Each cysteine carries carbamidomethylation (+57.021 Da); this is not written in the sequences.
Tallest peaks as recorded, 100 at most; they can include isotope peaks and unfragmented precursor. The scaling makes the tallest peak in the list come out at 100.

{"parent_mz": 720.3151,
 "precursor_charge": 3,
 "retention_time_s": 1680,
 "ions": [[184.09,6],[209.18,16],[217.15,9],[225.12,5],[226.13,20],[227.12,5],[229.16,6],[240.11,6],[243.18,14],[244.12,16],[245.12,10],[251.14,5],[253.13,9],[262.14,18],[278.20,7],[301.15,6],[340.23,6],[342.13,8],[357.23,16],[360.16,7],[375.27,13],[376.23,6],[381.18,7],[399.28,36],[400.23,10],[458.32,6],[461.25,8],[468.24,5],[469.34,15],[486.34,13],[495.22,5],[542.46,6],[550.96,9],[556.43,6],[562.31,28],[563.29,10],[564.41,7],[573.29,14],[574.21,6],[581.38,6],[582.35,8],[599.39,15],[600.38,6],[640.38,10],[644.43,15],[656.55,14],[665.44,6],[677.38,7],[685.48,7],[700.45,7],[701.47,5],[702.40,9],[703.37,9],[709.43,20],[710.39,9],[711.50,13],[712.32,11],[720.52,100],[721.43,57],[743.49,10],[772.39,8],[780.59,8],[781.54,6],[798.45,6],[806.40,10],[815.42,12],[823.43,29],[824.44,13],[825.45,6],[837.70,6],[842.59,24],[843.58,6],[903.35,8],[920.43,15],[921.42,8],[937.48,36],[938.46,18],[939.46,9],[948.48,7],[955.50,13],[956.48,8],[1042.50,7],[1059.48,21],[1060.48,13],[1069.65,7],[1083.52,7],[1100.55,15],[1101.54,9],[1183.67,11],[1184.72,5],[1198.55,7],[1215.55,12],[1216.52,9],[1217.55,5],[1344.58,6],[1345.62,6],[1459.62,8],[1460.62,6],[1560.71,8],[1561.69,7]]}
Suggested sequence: NKNELTDEDYNNFYHDK
Reliability: confident
Molecular formula: C93H131N25O35
Calculated mass: 2157.9239 Da
Mass error: -0.2 ppm
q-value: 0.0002
Measured neutral mass: 2157.923 Da
Order not shown by the fragments: N1-K2, D16-K17
Annotation: b2-H2O = 225.12; b2-NH3 = 226.13; b2 = 243.18; y2 = 262.14; b3-NH3 = 340.23; b3 = 357.23; y3 = 399.28; y3 13C = 400.23; a4 = 458.32; b4-H2O = 468.24; y7^2+ or b4-NH3 = 469.34; b4 = 486.34; y8^2+ = 550.96; y4 = 562.31; y4 13C = 563.29; b5-H2O = 581.38; b5-NH3 = 582.35; b5 = 599.39; b5 13C = 600.38; b6 = 700.45; y5 = 709.43; y5 13C = 710.39; b7-NH3 = 798.45; y6-NH3 = 806.40; b7 = 815.42; y6 = 823.43; y6 13C = 824.44; y13^2+ = 837.70; y7 = 937.48; y7 13C = 938.46; b9 = 1059.48; b9 13C = 1060.48; y8-NH3 = 1083.52; y8 = 1100.55; y8 13C = 1101.54; y9-NH3 = 1198.55; y9 = 1215.55; y9 13C = 1216.52; y10 = 1344.58; y10 13C = 1345.62; y11 = 1459.62; y11 13C = 1460.62; y12 = 1560.71; y12 13C = 1561.69

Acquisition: Experimental condition: organism: enrichment culture (Acetobacterium wieringae and Comamonas sp.); material: cells; medium: H2/bicarbonate minimal medium; treatment: isoprene; time: 10 days. enzyme=trypsin. Note that the data were acquired on Orbitrap Fusion Lumos with HCD fragmentation. Fragments were measured at unit resolution, so match them within 0.5 m/z.